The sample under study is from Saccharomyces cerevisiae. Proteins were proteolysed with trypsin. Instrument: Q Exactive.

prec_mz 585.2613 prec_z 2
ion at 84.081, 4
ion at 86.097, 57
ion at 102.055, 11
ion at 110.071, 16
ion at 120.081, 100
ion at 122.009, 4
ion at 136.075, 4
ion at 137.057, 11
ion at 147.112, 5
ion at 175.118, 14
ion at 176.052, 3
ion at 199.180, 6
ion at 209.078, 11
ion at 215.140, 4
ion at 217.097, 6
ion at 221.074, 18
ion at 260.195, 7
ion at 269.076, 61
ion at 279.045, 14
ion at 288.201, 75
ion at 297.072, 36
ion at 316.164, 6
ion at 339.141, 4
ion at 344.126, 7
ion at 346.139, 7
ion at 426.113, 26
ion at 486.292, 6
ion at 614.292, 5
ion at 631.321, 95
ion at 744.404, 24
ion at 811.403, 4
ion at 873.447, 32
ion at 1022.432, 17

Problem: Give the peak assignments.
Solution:
y1 +R: 175.118
y2 +L: 288.201
y5 +PMD: 631.321
y5++: 316.164
y6 +L: 744.404
y7 +E: 873.447
b2 +FC[Methylthio]: 297.072
b3 +E: 426.113
y5-NH3: 614.292
a2: 269.076
internal-C[Methylthio]E: 279.045
internal-PMD: 344.126
imm L/I: 86.097
imm E: 102.055
imm F: 120.081

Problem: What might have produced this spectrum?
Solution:
1. FC[Methylthio]ELPMDLR (high, 99%)

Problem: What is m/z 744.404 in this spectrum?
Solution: For m/z 744.404, the assignment is y6: the last 6 residues (LPMDLR), charge 1+.

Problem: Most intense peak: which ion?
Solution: The ion at m/z 120.081 is imm F, corresponding to the immonium ion of phenylalanine.

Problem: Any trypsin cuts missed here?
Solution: There are none.

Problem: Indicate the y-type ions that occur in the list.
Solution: y1, y2, y5, y6 and y7.